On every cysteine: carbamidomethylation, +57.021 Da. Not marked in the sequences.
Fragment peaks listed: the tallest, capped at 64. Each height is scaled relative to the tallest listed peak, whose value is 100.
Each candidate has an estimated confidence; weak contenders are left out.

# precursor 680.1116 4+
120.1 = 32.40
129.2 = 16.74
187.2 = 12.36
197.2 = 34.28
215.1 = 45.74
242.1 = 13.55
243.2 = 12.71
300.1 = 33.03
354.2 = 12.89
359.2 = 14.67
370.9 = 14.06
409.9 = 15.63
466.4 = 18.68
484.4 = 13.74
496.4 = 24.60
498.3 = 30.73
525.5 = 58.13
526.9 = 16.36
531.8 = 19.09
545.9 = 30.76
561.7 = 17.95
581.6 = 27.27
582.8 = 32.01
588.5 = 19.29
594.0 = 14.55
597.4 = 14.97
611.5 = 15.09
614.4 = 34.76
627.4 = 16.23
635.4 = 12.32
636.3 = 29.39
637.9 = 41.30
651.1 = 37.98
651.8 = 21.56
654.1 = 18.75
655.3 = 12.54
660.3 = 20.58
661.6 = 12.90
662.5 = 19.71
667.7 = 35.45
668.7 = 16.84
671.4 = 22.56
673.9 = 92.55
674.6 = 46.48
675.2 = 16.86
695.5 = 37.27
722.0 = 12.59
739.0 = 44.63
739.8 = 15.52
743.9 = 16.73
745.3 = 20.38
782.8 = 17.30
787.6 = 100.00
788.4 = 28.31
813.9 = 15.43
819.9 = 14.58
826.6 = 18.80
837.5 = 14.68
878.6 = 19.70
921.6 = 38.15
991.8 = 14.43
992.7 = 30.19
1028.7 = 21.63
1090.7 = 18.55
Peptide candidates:
1) EIELKLECEPSDLAVLQDHPLLR (confidence 0.99)
PTMs: only the fixed ones
Precursor mass error: +2.5 ppm
Explained intensity: 34%
Backbone bonds with an ion: 11 of 22
Order taken from the database: E1-L4, K5-E9, Q17-D18, P20-R23
Labelled peaks: a2 = 215.1, b3-H2O = 354.2, y8²⁺ = 496.4, y4 = 498.3, y14³⁺ = 525.5, y9²⁺ = 545.9, y10²⁺ = 581.6, y5 = 635.4, y11²⁺ = 637.9, y12²⁺ = 695.5, y13²⁺ = 739.0, y19³⁺ = 745.3, y14²⁺ = 787.6, b7-H2O = 837.5, y7 = 878.6, y8 = 991.8, y9 = 1090.7

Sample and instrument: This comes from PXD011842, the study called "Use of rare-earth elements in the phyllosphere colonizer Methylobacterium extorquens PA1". The biological material was derived from Methylorubrum extorquens PA1. The sample: strain: PA1; material: bacterial cells; setting: in planta (Arabidopsis thaliana phyllosphere). The proteins underwent trypsin digestion. Instrument: Orbitrap Fusion; fragmentation: HCD. Fragments were measured at unit resolution, so match them within 0.5 m/z.